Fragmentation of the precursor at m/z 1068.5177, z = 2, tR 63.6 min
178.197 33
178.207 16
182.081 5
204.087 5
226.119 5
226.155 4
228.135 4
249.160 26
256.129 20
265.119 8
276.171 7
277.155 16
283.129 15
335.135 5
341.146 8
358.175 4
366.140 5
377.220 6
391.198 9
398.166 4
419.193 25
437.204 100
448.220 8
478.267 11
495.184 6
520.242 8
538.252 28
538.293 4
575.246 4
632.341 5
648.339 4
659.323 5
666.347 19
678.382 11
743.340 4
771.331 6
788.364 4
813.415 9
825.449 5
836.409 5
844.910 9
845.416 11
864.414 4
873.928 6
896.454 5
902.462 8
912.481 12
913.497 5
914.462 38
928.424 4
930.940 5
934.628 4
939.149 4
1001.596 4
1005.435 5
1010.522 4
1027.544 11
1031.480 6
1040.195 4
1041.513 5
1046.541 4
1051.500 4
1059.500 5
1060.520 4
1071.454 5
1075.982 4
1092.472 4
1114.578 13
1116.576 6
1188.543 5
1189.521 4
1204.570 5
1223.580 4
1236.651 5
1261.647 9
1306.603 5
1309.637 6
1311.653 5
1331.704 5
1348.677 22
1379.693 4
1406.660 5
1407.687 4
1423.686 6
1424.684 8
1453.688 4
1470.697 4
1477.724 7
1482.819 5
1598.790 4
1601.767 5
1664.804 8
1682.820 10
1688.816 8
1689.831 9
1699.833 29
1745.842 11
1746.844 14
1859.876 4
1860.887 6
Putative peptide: YLNGPNESFSITFKTPGTY
Certainty: 0.99
Mods: none
Chemical formula: C99H142N22O31
Theoretical neutral mass: 2135.0211 Da
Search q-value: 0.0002
Source protein: Plastocyanin, chloroplastic (PETE, Q9SXW9)
Residues the ladder does not order: Y1-L2, P5-N6, P16-G17
Fragment matches: 182.081 [y1], 228.135 [internal LN], 249.160 [a2], 256.129 [internal TPG], 265.119 [y2-H2O], 276.171 [internal FK], 277.155 [b2], 283.129 [y2], 341.146 [internal PNE], 377.220 [internal TFK], 391.198 [b3], 398.166 [internal GPNE], 419.193 [y4-H2O], 437.204 [y4], 448.220 [b4], 478.267 [internal TFKT], 520.242 [y5-H2O], 538.252 [y5], 575.246 [internal PNESF], 648.339 [y6-H2O], 666.347 [y6], 771.331 [b7-NH3], 788.364 [b7], 813.415 [y7], 844.910 [y15²⁺], 845.416 [y15²⁺+i], 864.414 [y16-H2O²⁺], 896.454 [y8-H2O], 914.462 [y8], 1005.435 [b9-NH3], 1010.522 [y9-NH3], 1027.544 [y9], 1092.472 [b10-NH3], 1114.578 [y10], 1204.570 [b11-H2O], 1261.647 [y11], 1306.603 [b12-NH3], 1348.677 [y12], 1470.697 [b13], 1477.724 [y13], 1598.790 [b14], 1682.820 [b15-NH3], 1688.816 [y15], 1689.831 [y15+i], 1699.833 [b15], 1745.842 [y16], 1746.844 [y16+i], 1859.876 [y17], 1860.887 [y17+i]

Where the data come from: Sample organism: Physcomitrium patens. Recorded for this sample: material: gametophore; extract: endogenous peptides. Undigested sample; no protease applied. Note that the data were acquired on Q Exactive HF with HCD fragmentation.